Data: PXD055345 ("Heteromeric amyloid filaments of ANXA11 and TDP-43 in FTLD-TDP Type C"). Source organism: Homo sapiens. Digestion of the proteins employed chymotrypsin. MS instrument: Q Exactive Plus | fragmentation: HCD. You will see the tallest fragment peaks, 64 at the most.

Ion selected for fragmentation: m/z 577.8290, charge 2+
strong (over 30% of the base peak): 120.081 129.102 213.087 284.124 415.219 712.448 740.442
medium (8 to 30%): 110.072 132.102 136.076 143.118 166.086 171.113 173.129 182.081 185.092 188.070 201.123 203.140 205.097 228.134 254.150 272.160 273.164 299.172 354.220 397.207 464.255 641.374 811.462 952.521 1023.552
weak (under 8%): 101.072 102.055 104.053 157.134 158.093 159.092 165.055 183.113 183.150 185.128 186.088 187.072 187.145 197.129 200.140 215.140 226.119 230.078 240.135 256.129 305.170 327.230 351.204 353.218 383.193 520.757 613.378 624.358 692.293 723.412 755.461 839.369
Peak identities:
132.102,y1
203.140,y2
415.219,y4
186.088,b2
641.374,b6
740.442,b7
952.521,b9
1023.552,b10
185.128,y2-H2O
397.207,y4-H2O
723.412,b7-NH3
158.093,a2
613.378,a6
712.448,a7
284.124,internal-PDA
383.193,internal-VPDA
Peptide candidates:
1. NAVRSLVPDAL (99%)
Mods: none | Calculated monoisotopic mass: 1153.6455 Da | Error: -1.8 ppm | Bonds covered: 5 of 10 | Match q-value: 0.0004 | Observed mass: 1153.643 Da | Residues the ladder does not order: N1-A2, V3-L6, P8-D9